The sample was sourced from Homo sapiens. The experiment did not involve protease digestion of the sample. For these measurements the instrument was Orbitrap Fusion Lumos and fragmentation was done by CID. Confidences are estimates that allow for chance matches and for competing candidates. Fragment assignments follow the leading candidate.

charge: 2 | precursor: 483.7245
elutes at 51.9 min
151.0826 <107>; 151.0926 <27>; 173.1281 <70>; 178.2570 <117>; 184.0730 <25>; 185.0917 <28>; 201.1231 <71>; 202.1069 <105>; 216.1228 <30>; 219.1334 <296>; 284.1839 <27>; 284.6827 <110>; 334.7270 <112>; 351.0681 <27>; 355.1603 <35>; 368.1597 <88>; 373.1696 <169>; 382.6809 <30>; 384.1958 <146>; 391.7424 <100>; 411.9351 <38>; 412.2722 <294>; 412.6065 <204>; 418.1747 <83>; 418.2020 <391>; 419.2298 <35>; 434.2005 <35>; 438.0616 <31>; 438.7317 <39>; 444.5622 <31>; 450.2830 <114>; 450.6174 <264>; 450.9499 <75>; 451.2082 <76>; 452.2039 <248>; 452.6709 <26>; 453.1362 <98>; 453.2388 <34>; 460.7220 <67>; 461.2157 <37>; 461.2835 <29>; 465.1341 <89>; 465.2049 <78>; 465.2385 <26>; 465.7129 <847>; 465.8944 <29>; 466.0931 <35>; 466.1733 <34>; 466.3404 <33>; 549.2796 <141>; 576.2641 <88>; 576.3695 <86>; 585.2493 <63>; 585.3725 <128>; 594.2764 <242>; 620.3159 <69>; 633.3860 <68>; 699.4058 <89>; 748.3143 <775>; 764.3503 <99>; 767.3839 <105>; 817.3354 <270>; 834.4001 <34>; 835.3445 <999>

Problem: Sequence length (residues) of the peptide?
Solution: Its length is 9 residues.

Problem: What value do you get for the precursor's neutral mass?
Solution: Neutral mass = 2 × (m/z − 1.00728) = 965.434 Da.

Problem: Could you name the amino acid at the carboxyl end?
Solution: That is leucine or isoleucine (L/I).

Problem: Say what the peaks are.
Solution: 219.1334 y2 +SL | 594.2764 y5 +PDY | 185.0917 b2 +SP | 373.1696 b4 +TS | 585.2493 b6 +PD | 748.3143 b7 +Y | 835.3445 b8 +S | 201.1231 y2-H2O | 576.2641 y5-H2O | 764.3503 y7-H2O | 355.1603 b4-H2O | 817.3354 b8-H2O

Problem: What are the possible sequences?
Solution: SPTSPDYSL (99%)